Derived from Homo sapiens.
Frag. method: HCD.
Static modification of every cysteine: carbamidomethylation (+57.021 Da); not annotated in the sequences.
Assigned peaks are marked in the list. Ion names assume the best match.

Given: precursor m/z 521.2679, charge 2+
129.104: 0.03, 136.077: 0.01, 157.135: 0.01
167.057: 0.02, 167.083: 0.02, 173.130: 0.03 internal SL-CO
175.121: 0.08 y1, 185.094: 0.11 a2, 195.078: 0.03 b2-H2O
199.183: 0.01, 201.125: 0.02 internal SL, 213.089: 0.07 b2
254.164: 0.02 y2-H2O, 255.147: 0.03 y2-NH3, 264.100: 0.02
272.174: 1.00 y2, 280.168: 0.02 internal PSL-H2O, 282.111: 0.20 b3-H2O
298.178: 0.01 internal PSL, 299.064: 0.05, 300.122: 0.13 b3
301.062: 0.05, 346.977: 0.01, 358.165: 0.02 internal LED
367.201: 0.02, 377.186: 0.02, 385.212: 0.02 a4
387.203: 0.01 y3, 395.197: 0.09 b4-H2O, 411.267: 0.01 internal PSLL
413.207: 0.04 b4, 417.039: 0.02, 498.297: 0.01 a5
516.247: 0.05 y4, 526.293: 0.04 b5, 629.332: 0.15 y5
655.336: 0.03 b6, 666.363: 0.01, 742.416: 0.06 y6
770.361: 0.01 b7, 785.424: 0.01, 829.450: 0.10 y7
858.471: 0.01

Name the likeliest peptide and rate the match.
{"DPSLLEDPR": "99%"}

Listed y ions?
y1, y2, y3, y4, y5, y6 and y7.